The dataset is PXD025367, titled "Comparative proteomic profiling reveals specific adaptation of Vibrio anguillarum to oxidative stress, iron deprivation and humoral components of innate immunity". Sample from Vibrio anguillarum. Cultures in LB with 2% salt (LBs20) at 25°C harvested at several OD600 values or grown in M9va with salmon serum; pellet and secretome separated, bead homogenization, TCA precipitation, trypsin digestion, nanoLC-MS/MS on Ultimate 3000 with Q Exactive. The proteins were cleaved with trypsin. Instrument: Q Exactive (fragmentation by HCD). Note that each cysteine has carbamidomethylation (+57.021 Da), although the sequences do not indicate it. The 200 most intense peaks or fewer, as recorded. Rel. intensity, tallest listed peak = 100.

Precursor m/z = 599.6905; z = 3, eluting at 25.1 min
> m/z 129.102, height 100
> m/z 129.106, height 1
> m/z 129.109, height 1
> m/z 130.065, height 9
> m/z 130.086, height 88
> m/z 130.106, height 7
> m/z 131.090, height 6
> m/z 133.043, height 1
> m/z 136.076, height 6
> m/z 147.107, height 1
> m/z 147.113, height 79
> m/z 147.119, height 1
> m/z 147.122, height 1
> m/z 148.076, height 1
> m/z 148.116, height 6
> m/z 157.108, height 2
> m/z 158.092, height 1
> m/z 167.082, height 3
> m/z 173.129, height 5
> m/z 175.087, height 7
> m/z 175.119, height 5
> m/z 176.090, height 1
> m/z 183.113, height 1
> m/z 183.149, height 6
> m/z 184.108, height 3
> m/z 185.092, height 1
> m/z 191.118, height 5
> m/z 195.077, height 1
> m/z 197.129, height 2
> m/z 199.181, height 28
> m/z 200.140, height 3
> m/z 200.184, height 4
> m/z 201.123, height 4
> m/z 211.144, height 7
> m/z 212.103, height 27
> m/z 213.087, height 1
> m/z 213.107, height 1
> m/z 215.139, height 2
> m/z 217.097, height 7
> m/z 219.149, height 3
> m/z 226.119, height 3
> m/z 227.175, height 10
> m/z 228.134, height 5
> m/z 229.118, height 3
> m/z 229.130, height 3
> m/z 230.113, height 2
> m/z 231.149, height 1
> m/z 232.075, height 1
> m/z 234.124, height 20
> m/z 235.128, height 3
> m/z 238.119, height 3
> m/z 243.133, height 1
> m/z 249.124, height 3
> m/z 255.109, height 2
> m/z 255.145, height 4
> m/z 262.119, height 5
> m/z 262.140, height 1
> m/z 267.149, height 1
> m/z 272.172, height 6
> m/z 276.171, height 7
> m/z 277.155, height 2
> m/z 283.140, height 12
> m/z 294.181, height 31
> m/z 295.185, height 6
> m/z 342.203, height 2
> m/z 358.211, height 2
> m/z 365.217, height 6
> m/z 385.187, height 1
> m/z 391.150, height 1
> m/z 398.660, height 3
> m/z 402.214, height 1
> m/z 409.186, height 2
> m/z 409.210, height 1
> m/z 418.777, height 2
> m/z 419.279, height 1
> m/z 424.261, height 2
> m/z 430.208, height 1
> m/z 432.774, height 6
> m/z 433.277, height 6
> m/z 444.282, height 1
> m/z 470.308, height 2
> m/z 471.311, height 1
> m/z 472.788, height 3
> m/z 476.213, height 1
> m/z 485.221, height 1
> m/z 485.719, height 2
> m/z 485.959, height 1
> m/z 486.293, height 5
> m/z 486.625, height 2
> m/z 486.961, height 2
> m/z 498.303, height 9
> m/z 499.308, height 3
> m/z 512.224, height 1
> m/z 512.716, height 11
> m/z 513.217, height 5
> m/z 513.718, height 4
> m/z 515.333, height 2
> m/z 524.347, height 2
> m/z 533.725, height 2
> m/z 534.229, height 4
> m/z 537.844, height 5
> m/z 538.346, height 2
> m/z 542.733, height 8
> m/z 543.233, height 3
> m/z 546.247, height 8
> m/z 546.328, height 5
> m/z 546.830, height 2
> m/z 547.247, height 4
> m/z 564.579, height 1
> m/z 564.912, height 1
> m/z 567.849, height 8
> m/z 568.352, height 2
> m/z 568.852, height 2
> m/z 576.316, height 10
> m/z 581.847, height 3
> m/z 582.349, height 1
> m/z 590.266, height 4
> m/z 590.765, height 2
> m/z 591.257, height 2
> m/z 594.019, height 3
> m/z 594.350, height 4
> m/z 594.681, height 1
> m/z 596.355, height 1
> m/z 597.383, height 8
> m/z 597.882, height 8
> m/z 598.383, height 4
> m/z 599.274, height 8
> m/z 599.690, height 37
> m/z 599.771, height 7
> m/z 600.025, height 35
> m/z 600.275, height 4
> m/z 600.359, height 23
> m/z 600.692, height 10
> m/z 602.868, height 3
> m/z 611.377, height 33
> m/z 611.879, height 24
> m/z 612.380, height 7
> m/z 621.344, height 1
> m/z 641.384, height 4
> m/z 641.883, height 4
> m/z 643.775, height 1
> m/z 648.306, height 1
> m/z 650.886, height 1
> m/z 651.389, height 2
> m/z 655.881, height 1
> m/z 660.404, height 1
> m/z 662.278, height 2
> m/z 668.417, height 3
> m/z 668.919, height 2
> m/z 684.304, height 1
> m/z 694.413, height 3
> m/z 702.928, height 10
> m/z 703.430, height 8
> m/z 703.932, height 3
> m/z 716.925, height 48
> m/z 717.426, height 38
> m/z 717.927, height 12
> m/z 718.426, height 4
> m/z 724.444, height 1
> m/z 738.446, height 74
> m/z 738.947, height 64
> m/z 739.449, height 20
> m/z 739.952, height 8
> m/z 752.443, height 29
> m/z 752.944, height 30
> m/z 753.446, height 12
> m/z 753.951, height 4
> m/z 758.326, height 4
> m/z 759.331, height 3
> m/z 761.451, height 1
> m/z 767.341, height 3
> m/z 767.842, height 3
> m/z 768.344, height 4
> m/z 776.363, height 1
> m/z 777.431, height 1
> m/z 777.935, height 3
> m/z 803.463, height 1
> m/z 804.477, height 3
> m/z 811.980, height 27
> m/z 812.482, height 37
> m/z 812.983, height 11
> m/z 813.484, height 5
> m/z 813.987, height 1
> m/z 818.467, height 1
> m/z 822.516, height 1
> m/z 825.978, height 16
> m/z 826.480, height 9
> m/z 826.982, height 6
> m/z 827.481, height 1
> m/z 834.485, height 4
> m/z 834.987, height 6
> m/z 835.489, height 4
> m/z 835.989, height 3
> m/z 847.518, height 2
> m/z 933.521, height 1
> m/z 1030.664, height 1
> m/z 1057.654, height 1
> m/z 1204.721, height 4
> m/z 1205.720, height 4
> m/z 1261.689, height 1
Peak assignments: 147.113 is y1 | 294.181 is y2 | 365.217 is y3 | 183.113 is y3^2 | 576.316 is y5 | 933.521 is y8 | 485.959 is y12^3 | 227.175 is b2 | 342.203 is b3 | 498.303 is b4 | 432.774 is b7^2 | 537.844 is b9^2 | 611.377 is b10^2 | 716.925 is b12^2 | 752.443 is b13^2 | 825.978 is b14^2 | 129.102 is y1-18 | 130.086 is y1-17 | 276.171 is y2-18 | 277.155 is y2-17 | 777.431 is y13-17^2 | 847.518 is b7-17 | 424.261 is b7-17^2 | 472.788 is b8-17^2 | 1057.654 is b9-17 | 1204.721 is b10-17 | 602.868 is b10-17^2 | 651.389 is b11-17^2 | 199.181 is a2 | 470.308 is a4 | 594.019 is prec-17^3 | 599.690 is prec^3 | 183.149 is int PI-28 | 184.108 is int PN-28 | 201.123 is int ID-28 | 211.144 is int PI | 212.103 is int PN | 229.118 is int ID | 283.140 is int PNA | 358.211 is int PLF | 430.208 is int FPNA | 131.090 is y1-17+i | 200.184 is a2+i | 213.107 is int PN+i | 295.185 is y2+i | 433.277 is b7^2+i | 499.308 is b4+i | 538.346 is b9^2+i | 594.350 is prec-17^3+i | 594.681 is prec-17^3+2i | 600.025 is prec^3+i | 600.359 is prec^3+2i | 600.692 is prec^3+3i | 611.879 is b10^2+i | 612.380 is b10^2+2i | 717.426 is b12^2+i | 717.927 is b12^2+2i | 718.426 is b12^2+3i | 752.944 is b13^2+i | 753.446 is b13^2+2i | 753.951 is b13^2+3i | 826.480 is b14^2+i | 826.982 is b14^2+2i | 827.481 is b14^2+3i | 1205.720 is b10-17+i
Putative peptide: LIDRPIRPLFPNAFK
Probability correct: 99%
Intensity explained: 58%; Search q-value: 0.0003; Protein match: Polyribonucleotide nucleotidyltransferase (pnp, A0ABR9Z6Z0); Protein positions: 95-109; Species: Vibrio anguillarum; Observed mass: 1796.050 Da; Order not fixed by the main ion series: P5-R7, P8-L9, P11-N12